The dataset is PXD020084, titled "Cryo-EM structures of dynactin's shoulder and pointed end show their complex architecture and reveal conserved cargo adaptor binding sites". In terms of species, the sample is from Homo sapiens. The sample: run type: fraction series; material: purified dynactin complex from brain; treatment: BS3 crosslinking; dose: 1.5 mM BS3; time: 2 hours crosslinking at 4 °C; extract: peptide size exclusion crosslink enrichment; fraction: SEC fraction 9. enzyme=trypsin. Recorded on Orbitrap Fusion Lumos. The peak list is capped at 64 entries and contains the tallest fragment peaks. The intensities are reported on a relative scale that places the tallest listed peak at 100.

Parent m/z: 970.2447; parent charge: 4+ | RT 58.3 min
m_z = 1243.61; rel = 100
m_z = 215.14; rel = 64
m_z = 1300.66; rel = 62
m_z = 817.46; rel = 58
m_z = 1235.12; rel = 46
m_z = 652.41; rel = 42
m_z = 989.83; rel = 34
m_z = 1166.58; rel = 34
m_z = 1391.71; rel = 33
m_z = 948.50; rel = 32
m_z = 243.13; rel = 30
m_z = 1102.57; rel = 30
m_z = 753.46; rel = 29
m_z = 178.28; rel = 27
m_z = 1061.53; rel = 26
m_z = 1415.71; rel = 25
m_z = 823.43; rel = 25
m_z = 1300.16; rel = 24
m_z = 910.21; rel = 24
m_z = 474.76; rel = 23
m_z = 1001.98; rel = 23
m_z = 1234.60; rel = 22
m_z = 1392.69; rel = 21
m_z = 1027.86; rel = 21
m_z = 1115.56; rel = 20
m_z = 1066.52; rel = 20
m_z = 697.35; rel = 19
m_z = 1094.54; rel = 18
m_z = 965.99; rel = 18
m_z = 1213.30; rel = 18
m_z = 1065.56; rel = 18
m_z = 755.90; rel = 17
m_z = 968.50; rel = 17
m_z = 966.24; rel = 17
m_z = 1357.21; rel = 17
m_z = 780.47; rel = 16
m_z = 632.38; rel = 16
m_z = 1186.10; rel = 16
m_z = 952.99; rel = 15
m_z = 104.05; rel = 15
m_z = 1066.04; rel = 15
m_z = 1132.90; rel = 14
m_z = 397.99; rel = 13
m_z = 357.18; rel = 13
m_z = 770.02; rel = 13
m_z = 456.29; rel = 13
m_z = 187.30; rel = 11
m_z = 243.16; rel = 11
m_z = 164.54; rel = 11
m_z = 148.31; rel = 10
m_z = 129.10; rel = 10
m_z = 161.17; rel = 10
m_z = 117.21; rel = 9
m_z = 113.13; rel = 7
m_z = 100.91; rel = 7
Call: EIIQDVTLHDLDVANARPQGGQDILSMMGQLM(ox)KPK
Chance of being right: 0.90
PTMs: oxidation on M32 | Molecular formula: C165H277N47O54S3 | Theoretical neutral mass: 3876.9536 Da | Precursor mass error: -1.0 ppm | Intensity explained: 47% | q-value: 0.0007 | Source protein: RuvB-like 1 (RUVBL1, Q9Y265) | Taxon: Homo sapiens | Neutral mass: 3876.950 Da | Residues whose order the peaks leave open: E1-I2, I3-A16, R17-Q22, S26-M27, G29-Q30, L31-K35
Assigned peaks:
m_z = 1243.61; rel = 100; assignment = b23^2+
m_z = 215.14; rel = 64; assignment = a2
m_z = 1300.66; rel = 62; assignment = none
m_z = 817.46; rel = 58; assignment = y7
m_z = 1235.12; rel = 46; assignment = b23-NH3^2+
m_z = 652.41; rel = 42; assignment = none
m_z = 989.83; rel = 34; assignment = none
m_z = 1166.58; rel = 34; assignment = y10
m_z = 1391.71; rel = 33; assignment = b26-NH3^2+
m_z = 948.50; rel = 32; assignment = y8
m_z = 243.13; rel = 30; assignment = b2
m_z = 1102.57; rel = 30; assignment = none
m_z = 753.46; rel = 29; assignment = y7-CH4SO
m_z = 178.28; rel = 27; assignment = none
m_z = 1061.53; rel = 26; assignment = none
m_z = 1415.71; rel = 25; assignment = none
m_z = 823.43; rel = 25; assignment = none
m_z = 1300.16; rel = 24; assignment = b24^2+
m_z = 910.21; rel = 24; assignment = none
m_z = 474.76; rel = 23; assignment = y8^2+
m_z = 1001.98; rel = 23; assignment = none
m_z = 1234.60; rel = 22; assignment = b23-H2O^2+
m_z = 1392.69; rel = 21; assignment = none
m_z = 1027.86; rel = 21; assignment = none
m_z = 1115.56; rel = 20; assignment = none
m_z = 1066.52; rel = 20; assignment = none
m_z = 697.35; rel = 19; assignment = none
m_z = 1094.54; rel = 18; assignment = none
m_z = 965.99; rel = 18; assignment = precursor-NH3^4+
m_z = 1213.30; rel = 18; assignment = none
m_z = 1065.56; rel = 18; assignment = none
m_z = 755.90; rel = 17; assignment = none
m_z = 968.50; rel = 17; assignment = none
m_z = 966.24; rel = 17; assignment = precursor-NH3^4+ isotope
m_z = 1357.21; rel = 17; assignment = none
m_z = 780.47; rel = 16; assignment = none
m_z = 632.38; rel = 16; assignment = y5
m_z = 1186.10; rel = 16; assignment = b22^2+
m_z = 952.99; rel = 15; assignment = none
m_z = 104.05; rel = 15; assignment = Imm-M
m_z = 1066.04; rel = 15; assignment = y19^2+
m_z = 1132.90; rel = 14; assignment = none
m_z = 397.99; rel = 13; assignment = none
m_z = 357.18; rel = 13; assignment = int IQD
m_z = 770.02; rel = 13; assignment = none
m_z = 456.29; rel = 13; assignment = none
m_z = 187.30; rel = 11; assignment = none
m_z = 243.16; rel = 11; assignment = none
m_z = 164.54; rel = 11; assignment = none
m_z = 148.31; rel = 10; assignment = none
m_z = 129.10; rel = 10; assignment = y1-H2O
m_z = 161.17; rel = 10; assignment = none
m_z = 117.21; rel = 9; assignment = none
m_z = 113.13; rel = 7; assignment = none
m_z = 100.91; rel = 7; assignment = none
Looks chimeric with: HKSEVEIPATVTAFVFEEDGAPVPALR (3+, m/z 970.51): y4 456.29, y6 652.41, y8 780.47, y12 1300.66